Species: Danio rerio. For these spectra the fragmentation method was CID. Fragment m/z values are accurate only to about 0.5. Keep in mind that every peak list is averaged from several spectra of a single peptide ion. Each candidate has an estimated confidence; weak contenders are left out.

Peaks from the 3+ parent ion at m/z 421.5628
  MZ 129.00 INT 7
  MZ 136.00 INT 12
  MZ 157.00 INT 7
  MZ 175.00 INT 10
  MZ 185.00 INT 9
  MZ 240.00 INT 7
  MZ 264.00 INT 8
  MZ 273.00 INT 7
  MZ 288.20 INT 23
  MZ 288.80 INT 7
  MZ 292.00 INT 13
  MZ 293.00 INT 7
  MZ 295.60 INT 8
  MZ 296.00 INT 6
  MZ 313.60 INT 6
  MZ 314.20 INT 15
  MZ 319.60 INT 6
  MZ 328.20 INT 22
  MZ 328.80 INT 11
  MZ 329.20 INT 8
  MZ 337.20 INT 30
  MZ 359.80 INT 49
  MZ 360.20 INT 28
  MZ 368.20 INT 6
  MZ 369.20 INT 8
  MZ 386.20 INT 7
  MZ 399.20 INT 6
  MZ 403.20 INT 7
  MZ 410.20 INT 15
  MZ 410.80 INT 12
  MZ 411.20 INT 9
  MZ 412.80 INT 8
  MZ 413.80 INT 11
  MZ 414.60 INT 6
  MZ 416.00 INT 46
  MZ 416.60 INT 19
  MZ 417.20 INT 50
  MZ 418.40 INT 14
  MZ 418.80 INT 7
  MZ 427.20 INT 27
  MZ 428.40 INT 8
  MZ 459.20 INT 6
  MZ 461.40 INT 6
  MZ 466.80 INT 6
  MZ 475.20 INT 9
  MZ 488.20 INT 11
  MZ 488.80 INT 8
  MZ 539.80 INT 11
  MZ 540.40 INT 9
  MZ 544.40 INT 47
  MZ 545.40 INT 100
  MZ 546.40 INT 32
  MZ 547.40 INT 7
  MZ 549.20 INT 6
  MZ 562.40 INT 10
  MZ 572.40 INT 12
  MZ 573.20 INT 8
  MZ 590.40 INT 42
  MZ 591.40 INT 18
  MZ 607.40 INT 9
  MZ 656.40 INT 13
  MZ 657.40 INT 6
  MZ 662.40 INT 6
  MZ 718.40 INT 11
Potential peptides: {"LAELYQQEIR": "99%"}
Modified residues: none
Chemical formula: C56H91N15O18
Monoisotopic mass: 1261.6667 Da
Matched intensity: 56%
Cleavages seen: 8 of 9
Order not shown by the fragments: L1-A2
Fragment assignments:
136.00 → imm(Y)
175.00 → y1
185.00 → b2
288.20 → y2
314.20 → b3
337.20 → y5^2
359.80 → b6^2
416.00 → p-18^3
417.20 → y3
418.40 → y3+i
418.80 → y6^2
427.20 → b4
428.40 → b4+i
475.20 → y7^2
488.20 → b8^2
539.80 → y8^2
545.40 → y4
546.40 → y4+i
590.40 → b5
591.40 → b5+i
718.40 → b6